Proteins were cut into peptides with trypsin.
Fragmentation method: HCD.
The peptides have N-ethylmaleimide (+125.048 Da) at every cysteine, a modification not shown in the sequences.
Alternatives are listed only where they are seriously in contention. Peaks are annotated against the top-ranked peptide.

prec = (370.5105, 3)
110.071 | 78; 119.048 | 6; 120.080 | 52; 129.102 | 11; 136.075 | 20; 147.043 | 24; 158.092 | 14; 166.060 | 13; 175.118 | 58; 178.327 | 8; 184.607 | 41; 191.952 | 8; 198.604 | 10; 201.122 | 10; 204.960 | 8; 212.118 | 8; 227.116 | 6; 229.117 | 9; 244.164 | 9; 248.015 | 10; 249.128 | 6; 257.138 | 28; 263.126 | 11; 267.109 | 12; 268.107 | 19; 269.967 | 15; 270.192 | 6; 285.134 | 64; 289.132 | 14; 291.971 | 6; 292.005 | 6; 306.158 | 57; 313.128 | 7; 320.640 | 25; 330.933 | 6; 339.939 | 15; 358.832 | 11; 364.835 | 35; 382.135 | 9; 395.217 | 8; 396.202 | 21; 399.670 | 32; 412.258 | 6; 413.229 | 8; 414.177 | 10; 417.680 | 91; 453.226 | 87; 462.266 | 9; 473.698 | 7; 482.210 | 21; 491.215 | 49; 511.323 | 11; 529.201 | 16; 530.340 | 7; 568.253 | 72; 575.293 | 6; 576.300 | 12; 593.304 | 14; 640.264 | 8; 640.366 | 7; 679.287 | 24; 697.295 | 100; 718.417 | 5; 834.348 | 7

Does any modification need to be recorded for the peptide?
No.

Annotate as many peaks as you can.
- 175.118: y_1
- 306.158: y_2
- 453.226: y_3
- 227.116: y_3²⁺
- 568.253: y_4
- 697.295: y_5
- 834.348: y_6
- 417.680: y_6²⁺
- 491.215: y_7²⁺
- 413.229: b_3
- 158.092: y_1-NH3
- 289.132: y_2-NH3
- 679.287: y_5-H2O
- 482.210: y_7-H2O²⁺
- 395.217: b_3-H2O
- 396.202: b_3-NH3
- 198.604: b_3-NH3²⁺
- 263.126: b_4-NH3²⁺
- 640.264: b_5-NH3
- 320.640: b_5-NH3²⁺
- 364.835: prec-NH3³⁺
- 257.138: int(FH-CO)
- 267.109: int(HE)
- 285.134: int(FH)
- 382.135: int(HED)
- 414.177: int(FHE)
- 529.201: int(FHED)
- 110.071: H immonium
- 120.080: F immonium

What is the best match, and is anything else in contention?
- KFHEDFMR (confident, 99%)

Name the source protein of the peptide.
Glutamate pyruvate transaminase (FGENESH: predicted gene_10.293, A0A0K3CM97, Rhodotorula toruloides), residues 521 to 528 (not unique: other genes encoding it, 3).